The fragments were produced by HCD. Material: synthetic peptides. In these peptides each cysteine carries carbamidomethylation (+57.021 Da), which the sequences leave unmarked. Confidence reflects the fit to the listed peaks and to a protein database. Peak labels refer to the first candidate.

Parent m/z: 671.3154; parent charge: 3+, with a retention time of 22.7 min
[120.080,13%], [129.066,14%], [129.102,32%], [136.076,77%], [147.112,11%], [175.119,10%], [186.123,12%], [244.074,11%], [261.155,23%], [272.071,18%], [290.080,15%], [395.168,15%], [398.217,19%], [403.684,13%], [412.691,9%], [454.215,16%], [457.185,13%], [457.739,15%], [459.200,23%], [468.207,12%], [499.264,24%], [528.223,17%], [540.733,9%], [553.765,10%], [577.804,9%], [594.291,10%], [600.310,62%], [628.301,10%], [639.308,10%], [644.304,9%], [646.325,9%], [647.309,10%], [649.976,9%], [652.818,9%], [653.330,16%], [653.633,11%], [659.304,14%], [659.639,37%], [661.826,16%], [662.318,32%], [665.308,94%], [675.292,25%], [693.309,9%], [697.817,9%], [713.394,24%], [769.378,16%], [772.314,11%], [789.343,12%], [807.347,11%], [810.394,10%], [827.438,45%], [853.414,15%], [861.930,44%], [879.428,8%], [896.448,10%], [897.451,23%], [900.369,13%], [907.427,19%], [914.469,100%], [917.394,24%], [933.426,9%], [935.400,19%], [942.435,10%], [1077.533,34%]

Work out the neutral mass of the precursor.
Subtract 1.00728 from the m/z and multiply the result by 3: 2010.924 Da.

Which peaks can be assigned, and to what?
y(1) +K (147.112), y(2) +N (261.155), y(3) +H (398.217), y(4) +T (499.264), y(5) +T (600.310), y(6) +L (713.394), y(7) +N (827.438), y(8) +S (914.469), y(8)++ (457.739), y(9) +Y (1077.533), y(13)++ (769.378), y(15)++ +GK (861.930), y(16)+++ +C (628.301), b(2) +EC (290.080), b(6) (693.309), b(7) +N (807.347), b(8) +Q (935.400), b(8)++ (468.207), b(16)++ (933.426), y(1)-H2O (129.102), y(8)-H2O (896.448), y(8)-NH3 (897.451), y(10)-H2O++ (594.291), y(15)-NH3++ (853.414), b(2)-H2O (272.071), b(4)-H2O (457.185), b(5)-H2O (528.223), b(6)-H2O (675.292), b(7)-H2O (789.343), b(7)-H2O++ (395.168), b(8)-H2O (917.394), b(8)-H2O++ (459.200), b(9)-H2O++ (540.733), b(12)-H2O++ (697.817), prec-H2O+++ (665.308), internal GK (186.123), immonium F (120.080), immonium Y (136.076)

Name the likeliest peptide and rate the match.
ECGKAFNQYSNLTTHNK
Chance of being right: 99%